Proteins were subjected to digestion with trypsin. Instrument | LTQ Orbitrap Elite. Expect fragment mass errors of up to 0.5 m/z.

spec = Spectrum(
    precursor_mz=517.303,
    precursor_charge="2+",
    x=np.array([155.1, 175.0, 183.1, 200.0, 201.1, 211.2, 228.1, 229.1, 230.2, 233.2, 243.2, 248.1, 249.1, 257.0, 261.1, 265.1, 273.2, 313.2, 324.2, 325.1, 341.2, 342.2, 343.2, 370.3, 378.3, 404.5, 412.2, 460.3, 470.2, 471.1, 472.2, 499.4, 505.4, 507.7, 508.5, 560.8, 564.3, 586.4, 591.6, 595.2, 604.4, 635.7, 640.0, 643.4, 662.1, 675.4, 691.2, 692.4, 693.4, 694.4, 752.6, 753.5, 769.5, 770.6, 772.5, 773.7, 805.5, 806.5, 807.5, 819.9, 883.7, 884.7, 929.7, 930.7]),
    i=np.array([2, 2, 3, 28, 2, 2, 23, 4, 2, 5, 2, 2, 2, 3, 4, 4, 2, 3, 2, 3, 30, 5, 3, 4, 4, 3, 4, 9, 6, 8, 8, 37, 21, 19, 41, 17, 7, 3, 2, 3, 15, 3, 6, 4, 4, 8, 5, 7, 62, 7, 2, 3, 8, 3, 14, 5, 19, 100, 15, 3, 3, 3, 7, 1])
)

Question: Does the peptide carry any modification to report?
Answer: Yes. Modification(s): a SILAC label on K8.

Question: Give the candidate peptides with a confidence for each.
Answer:
* NLIEWLNK[Label:2H(4)] [firm, 99%]

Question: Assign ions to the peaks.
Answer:
mz,ion
200.0,a2
211.2,b2-17
228.1,b2
248.1,y2-17
265.1,y2
313.2,a3
324.2,b3-17
341.2,b3
378.3,y3
460.3,y7^2+
470.2,b4
508.5,p-18^2+
564.3,y4
675.4,y5-18
693.4,y5
694.4,y5 13C
769.5,b6
770.6,b6 13C
806.5,y6
807.5,y6 13C

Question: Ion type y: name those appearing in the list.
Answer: y2, y3, y4, y5, y6 and y7.

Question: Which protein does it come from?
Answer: Carboxymethylenebutenolidase homolog (CMBL, Q96DG6), residues 236 to 243.

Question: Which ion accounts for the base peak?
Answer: m/z 806.5 is identified as y6, representing the last 6 residues (IEWLNK), charge 1+.

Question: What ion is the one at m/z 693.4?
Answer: The signal at m/z 693.4 corresponds to y5, namely the last 5 residues (EWLNK), charge 1+.